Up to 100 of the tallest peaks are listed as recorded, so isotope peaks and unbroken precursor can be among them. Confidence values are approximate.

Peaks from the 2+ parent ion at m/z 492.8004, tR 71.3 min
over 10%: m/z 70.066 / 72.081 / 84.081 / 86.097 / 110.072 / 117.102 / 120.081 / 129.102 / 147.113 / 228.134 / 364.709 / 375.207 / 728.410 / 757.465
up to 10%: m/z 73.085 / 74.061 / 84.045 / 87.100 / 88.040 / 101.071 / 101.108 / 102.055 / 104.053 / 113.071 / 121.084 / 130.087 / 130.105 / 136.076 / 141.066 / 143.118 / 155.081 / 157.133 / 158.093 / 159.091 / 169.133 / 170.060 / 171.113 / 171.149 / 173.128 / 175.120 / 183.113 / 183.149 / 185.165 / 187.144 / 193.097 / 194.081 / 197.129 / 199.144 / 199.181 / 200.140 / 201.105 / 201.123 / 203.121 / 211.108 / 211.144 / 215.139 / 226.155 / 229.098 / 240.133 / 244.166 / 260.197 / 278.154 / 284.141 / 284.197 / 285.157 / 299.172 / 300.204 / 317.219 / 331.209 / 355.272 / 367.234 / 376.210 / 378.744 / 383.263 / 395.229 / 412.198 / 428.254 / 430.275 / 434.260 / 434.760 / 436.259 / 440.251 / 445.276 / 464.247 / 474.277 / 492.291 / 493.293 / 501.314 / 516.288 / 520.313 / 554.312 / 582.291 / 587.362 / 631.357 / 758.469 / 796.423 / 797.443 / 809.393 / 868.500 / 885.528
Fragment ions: 147.113 -> y1, 278.154 -> y2, 375.207 -> y3, 474.277 -> y4, 587.362 -> y5, 757.465 -> y7, 885.528 -> y8, 228.134 -> b2, 285.157 -> b3, 129.102 -> y1-18, 130.087 -> y1-17, 868.500 -> y8-17, 211.108 -> b2-17, 200.140 -> a2, 143.118 -> int(GL-28), 169.133 -> int(VP-28), 171.113 -> int(GL), 197.129 -> int(VP), 284.197 -> int(GLL), 299.172 -> int(QGL), 70.066 -> imm P, 72.081 -> imm V, 84.045 -> imm Q-17, 84.081 -> imm K-17, 86.097 -> imm L/I, 101.071 -> imm Q, 101.108 -> imm K, 104.053 -> imm M, 73.085 -> imm V iso1, 87.100 -> imm L/I iso1, 130.105 -> y1-18 iso1, 376.210 -> y3 iso1, 758.469 -> y7 iso1
Leading candidate: VQGLLVPMK (99%)
Modified residues: none; Matched intensity: 62%; Taxon: Homo sapiens; Precursor neutral mass: 983.586 Da

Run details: The biological source of the sample is Homo sapiens. Experimental condition: material: anti-Flag immunoprecipitate from whole-cell lysate; extract: Flag affinity pull-down, SDS-PAGE gel bands. The digest was prepared with trypsin. Setup: Q Exactive HF, HCD.